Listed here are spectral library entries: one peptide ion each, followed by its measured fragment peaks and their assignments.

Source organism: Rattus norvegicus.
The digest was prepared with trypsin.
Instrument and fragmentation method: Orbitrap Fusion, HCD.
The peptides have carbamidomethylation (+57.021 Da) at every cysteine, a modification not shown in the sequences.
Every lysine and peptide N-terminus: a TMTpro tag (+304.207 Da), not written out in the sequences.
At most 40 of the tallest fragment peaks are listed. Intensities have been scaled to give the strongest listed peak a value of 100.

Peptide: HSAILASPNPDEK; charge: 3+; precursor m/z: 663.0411
167.0813 | 29 "int SP-H2O"
184.1080 | 19 "int PN-CO"
185.0920 | 20 "int SP"
195.0763 | 11
212.1028 | 60 "int PN"
213.0868 | 22 "int PD"
221.6401 | 15 "b1²⁺"
230.1701 | 17
256.1506 | 42 "b2-H2O²⁺"
265.1560 | 35 "b2²⁺"
286.6771 | 13
291.6691 | 63 "b3-H2O²⁺"
300.6744 | 97 "b3²⁺"
305.2139 | 26 "cleaved tag"
342.1294 | 8 "int PDE"
343.2189 | 47
357.2163 | 91 "b4²⁺"
388.2873 | 19
390.3029 | 10
396.7242 | 28 "y4²⁺"
413.7582 | 24 "b5²⁺"
414.2777 | 14 "a1"
418.2978 | 30
442.2727 | 39 "b1"
451.3193 | 66 "y1"
517.3665 | 21
529.3049 | 30 "b2"
562.3514 | 24 "y2-H2O"
572.3470 | 12 "a3"
580.3619 | 72 "y2"
582.3313 | 24 "b3-H2O"
600.3419 | 100 "b3"
685.4308 | 17 "a4"
695.3885 | 41 "y3"
713.4257 | 71 "b4"
792.4415 | 94 "y4"
826.5097 | 27 "b5"
897.5468 | 15 "b6"
966.5681 | 11 "b7-H2O"
1003.5374 | 10 "y6"
Conf.: very high, 99%

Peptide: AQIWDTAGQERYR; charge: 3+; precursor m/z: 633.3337
136.0756 | 15 "imm. Y"
145.0971 | 13 "int TA-CO"
158.0924 | 13 "y1-NH3"
159.0916 | 74 "imm. W"
173.0919 | 10 "int TA"
175.0834 | 13
175.1189 | 57 "y1"
212.4691 | 42
218.1256 | 11
230.1702 | 21
247.6449 | 12 "y3²⁺"
258.1202 | 12
285.0865 | 12
305.2141 | 25 "cleaved tag"
323.2245 | 15
338.1818 | 32 "y2"
376.2510 | 43 "b1"
432.2757 | 10
451.3196 | 14
463.2833 | 11
477.2559 | 12 "y3-NH3"
490.7487 | 50 "y8²⁺"
494.2825 | 15 "y3"
504.3096 | 100 "b2"
508.3414 | 11
589.3989 | 15 "a3"
597.3564 | 35
617.3935 | 60 "b3"
748.3741 | 11
791.3790 | 38 "y6-NH3"
824.3892 | 23
862.4165 | 26 "y7-NH3"
870.4330 | 15
870.9338 | 24
920.4584 | 15
963.4629 | 26 "y8-NH3"
980.4905 | 23 "y8"
1078.4897 | 14 "y9-NH3"
1221.5634 | 12
1264.5685 | 15 "y10-NH3"
Conf.: very high, 99%

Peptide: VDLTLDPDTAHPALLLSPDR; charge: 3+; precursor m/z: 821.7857
120.0809 | 15
136.0756 | 8
141.1022 | 6 "int PA-CO"
162.1024 | 7
169.0972 | 13 "int PA"
175.1189 | 44 "y1"
213.0871 | 18 "int DP"
230.1701 | 10
235.1187 | 10 "int HP"
248.1936 | 7
282.1810 | 16 "int PAL"
288.1451 | 7
296.1238 | 20 "int PDT-H2O"
305.2141 | 11 "cleaved tag"
314.1342 | 15 "int PDT"
367.1599 | 6
367.2695 | 7
370.1715 | 9 "y3-NH3"
387.1980 | 9 "y3"
395.2643 | 7 "int PALL"
404.2823 | 29 "b1"
418.2978 | 8
451.3191 | 14
494.2349 | 8
519.3093 | 38 "b2"
522.2297 | 9 "int PDTAH"
548.3726 | 8
587.3135 | 7 "y5"
632.3929 | 15 "b3"
700.3976 | 9 "y6"
715.4307 | 13 "b4-H2O"
721.3176 | 7
733.4410 | 24 "b4"
813.4827 | 8 "y7"
846.5242 | 11 "b5"
884.5190 | 8 "y8"
961.5524 | 52 "b6"
981.5720 | 100 "y9"
1118.6288 | 8 "y10"
1502.7878 | 10 "y14"
Conf.: very high, 99%